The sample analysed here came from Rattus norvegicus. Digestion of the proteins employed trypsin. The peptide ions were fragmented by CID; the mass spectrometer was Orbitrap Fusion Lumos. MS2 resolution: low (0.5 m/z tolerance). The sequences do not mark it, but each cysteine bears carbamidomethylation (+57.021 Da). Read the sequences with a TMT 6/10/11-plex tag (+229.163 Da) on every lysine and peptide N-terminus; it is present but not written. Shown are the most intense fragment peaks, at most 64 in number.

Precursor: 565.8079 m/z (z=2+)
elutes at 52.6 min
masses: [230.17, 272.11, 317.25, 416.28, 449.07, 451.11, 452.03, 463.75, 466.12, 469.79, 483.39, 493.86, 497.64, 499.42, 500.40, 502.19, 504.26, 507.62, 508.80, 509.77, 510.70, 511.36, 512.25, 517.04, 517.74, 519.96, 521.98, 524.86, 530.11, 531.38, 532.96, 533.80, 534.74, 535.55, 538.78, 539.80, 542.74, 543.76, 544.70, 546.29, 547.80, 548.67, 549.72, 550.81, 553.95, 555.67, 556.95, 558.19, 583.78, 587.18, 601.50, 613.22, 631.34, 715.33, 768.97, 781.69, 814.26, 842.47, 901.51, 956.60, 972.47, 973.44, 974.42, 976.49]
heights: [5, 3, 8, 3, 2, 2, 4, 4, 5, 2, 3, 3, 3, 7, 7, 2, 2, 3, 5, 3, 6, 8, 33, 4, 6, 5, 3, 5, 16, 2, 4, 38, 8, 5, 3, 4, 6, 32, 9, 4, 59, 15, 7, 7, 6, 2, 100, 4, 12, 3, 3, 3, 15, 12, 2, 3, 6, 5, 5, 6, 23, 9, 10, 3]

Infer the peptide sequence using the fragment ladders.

Precursor: m/z 565.8079; charge: 2+; neutral mass: 1129.601 Da.

b series, N-terminal end first, starting from the mass of a proton (1.007):
b1 317.25: +316.24 = S with the terminal +229.16
b2 416.28: +99.03 = V
b3 530.11: +113.83 = N
b4 631.34: +101.23 = T
b6 842.47: +211.13 = a gap, perhaps N + P
b7 956.60: +114.13 = N
Interval from the last b ion to the full peptide (MH+ less H2O): 156.00 = R

What the steps support is SVNT[211.13 Da]NR; they leave the rest open.

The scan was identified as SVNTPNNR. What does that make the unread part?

- PN: calculated 211.096, observed 211.13
Whole peptide: calculated 1129.604 Da, measured 1129.601.

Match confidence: secure, 99%
Fragment matches: 715.33 = y6, 317.25 = b1, 416.28 = b2, 530.11 = b3, 631.34 = b4, 842.47 = b6, 956.60 = b7, 272.11 = y2-NH3, 512.25 = b3-H2O, 556.95 = p-H2O²⁺